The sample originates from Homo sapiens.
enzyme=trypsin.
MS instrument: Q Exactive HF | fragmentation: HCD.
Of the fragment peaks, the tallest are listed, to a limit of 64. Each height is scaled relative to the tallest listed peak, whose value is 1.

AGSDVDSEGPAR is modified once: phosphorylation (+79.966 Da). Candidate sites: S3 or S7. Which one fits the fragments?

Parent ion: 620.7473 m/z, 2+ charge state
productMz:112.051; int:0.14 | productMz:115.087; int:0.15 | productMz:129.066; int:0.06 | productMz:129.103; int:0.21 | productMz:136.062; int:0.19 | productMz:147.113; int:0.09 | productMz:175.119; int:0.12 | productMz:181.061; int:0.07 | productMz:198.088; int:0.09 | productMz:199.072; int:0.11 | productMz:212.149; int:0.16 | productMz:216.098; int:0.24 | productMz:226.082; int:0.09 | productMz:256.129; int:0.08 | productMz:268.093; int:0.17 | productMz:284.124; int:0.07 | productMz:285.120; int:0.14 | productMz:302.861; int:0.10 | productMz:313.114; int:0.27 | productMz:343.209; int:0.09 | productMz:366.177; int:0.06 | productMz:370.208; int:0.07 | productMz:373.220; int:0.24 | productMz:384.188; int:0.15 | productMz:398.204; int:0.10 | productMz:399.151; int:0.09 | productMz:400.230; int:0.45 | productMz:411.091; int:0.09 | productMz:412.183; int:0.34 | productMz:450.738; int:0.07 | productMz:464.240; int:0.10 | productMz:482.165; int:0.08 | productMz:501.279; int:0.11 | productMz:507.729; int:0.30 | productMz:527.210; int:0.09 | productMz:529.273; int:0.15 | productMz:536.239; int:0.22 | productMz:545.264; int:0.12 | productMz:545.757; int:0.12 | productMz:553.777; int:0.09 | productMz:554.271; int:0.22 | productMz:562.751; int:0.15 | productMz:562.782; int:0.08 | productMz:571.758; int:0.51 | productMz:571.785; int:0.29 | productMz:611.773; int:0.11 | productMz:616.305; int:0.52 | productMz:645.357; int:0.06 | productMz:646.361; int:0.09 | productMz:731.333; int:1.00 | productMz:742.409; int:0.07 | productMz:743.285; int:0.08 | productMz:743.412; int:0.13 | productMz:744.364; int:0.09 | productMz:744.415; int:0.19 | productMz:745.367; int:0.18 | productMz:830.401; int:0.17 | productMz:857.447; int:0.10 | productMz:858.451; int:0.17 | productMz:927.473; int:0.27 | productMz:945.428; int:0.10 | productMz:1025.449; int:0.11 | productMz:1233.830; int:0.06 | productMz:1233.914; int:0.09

Take y_6 at 616.305, y_7 at 731.333 and y_8 at 830.401: this evidence fits S3 and not S7. S3 is the site: AGS(+79.97)DVDSEGPAR.

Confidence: 99%
Peak assignments:
y_7: 731.333
y_6: 616.305
precursor-98^2+: 571.758
y_4: 400.230
b_5-98: 412.183
y_10-98^2+: 507.729
b_4-98: 313.114
y_11-98^2+: 536.239
y_8: 830.401
y_5: 529.273
y_1: 175.119
y_9: 945.428
y_3: 343.209
b_3-98: 198.088
b_4: 411.091
b_6-98: 527.210
b_8-98: 743.285
int(EGP): 284.124
b_2: 129.066